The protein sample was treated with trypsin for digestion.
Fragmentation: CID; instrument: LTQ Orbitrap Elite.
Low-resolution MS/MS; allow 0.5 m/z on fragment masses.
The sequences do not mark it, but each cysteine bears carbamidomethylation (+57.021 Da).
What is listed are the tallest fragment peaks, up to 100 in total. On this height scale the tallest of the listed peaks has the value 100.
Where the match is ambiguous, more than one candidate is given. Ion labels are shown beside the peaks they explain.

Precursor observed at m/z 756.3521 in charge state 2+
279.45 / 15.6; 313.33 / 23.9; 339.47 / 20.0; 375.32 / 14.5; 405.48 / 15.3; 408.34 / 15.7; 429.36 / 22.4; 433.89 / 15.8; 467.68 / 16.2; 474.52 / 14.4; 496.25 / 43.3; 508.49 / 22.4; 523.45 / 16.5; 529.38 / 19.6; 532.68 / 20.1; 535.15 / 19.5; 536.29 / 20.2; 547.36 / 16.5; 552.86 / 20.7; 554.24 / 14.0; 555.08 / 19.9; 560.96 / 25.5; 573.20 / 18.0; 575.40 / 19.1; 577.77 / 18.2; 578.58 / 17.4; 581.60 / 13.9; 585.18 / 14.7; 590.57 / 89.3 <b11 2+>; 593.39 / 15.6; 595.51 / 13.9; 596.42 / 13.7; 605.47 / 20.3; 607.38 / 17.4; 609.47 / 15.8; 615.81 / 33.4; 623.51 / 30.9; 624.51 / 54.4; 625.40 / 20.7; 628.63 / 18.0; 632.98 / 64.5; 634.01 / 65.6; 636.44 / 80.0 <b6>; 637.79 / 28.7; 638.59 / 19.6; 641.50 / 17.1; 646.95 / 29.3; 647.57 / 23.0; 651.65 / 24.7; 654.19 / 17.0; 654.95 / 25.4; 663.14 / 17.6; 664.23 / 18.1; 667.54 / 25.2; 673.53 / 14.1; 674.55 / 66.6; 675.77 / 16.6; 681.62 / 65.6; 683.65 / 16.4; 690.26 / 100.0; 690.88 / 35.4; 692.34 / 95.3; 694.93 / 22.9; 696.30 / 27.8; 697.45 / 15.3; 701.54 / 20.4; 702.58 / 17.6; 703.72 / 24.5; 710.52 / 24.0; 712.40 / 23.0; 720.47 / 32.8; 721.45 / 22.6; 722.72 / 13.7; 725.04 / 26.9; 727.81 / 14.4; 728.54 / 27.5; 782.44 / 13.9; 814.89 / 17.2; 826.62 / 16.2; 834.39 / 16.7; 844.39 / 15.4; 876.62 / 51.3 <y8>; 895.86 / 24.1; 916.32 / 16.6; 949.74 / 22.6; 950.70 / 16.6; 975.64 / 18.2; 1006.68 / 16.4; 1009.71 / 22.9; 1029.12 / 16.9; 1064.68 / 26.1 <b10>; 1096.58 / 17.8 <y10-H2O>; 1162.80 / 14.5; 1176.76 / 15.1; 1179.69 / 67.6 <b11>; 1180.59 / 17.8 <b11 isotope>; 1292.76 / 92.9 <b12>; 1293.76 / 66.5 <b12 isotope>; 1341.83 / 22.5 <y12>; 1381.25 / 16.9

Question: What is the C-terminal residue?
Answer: It is asparagine (N).

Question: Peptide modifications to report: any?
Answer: None to report.

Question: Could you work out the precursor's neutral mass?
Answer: Neutral mass = 2 × (m/z − 1.00728) = 1510.690 Da.

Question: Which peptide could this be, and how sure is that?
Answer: GLVQHTPTDDDISN - firm, 99%

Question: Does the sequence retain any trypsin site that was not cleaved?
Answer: It has none.